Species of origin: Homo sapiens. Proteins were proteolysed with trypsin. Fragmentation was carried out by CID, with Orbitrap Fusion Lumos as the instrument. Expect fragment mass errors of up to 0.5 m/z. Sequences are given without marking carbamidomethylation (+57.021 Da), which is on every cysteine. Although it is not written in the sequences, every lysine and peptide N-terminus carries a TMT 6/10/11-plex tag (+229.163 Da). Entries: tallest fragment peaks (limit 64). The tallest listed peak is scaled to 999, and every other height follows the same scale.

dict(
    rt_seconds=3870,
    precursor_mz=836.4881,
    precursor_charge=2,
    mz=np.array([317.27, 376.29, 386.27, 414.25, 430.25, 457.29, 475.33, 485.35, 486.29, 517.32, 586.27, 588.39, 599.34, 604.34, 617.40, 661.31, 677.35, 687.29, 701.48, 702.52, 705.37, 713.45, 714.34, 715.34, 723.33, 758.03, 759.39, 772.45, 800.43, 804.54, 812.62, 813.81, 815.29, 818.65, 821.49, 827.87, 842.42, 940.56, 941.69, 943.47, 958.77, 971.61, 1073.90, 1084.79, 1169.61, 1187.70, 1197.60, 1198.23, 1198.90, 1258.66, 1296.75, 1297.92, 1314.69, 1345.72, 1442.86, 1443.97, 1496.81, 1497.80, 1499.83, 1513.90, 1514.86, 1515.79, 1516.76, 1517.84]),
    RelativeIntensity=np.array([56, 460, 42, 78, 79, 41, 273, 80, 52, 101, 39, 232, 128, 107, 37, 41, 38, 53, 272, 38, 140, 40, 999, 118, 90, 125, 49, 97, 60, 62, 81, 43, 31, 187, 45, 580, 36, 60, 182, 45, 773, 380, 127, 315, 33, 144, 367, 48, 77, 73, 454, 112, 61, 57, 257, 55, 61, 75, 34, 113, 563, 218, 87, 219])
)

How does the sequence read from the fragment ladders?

Precursor m/z 836.4881, charge 2+, neutral mass 1670.962 Da.

y-ion ladder, read starting at the C-terminus, from H2O plus a proton (19.018):
y1 376.29: +357.27 = K(+229.16)
y2 475.33: +99.04 = V
y3 588.39: +113.06 = L/I
y4 701.48: +113.09 = L/I
y6 958.77: +257.29 = a gap consistent with A + W, or C(+57.02) + P, or E + Q, or R + T
y8 1187.70: +228.93 = a gap consistent with D + N, or Q + T
y9 1258.66: +70.96 = A
y10 1345.72: +87.06 = S
Beyond the last y ion, up to the whole peptide (MH+): 326.25 = P with the terminal +229.16

Reading from the N-terminal end, the b series starts at a proton (1.007):
b2 414.25: +413.24 = a gap consistent with A + L/I, or P + S, after taking off the terminal +229.16
b3 485.35: +71.10 = A
b4 599.34: +113.99 = N
b5 714.34: +115.00 = D
b6 842.42: +128.08 = Q
b7 971.61: +129.19 = E
b9 1197.60: +225.99 = a gap consistent with E + P, or L/I + L/I
b10 1296.75: +99.15 = V
The whole peptide (MH+ - H2O) lies 357.21 above the last b ion, matching K(+229.16)

The matched sequence, PSANDQELLVK, has a theoretical mass of 1670.961 Da. The mass differences alone cannot distinguish L from I.

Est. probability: 99%
Explained peaks: 376.29 y1 | 475.33 y2 | 588.39 y3 | 701.48 y4 | 958.77 y6 | 1187.70 y8 | 1258.66 y9 | 1345.72 y10 | 414.25 b2 | 485.35 b3 | 599.34 b4 | 714.34 b5 | 842.42 b6 | 971.61 b7 | 1197.60 b9 | 1296.75 b10 | 812.62 y5-H2O | 940.56 y6-H2O | 941.69 y6-NH3 | 386.27 a2 | 943.47 a7 | 827.87 precursor-H2O++ | 702.52 y4 M+1 | 715.34 b5 M+1 | 813.81 y5-H2O M+1 | 1297.92 b10 M+1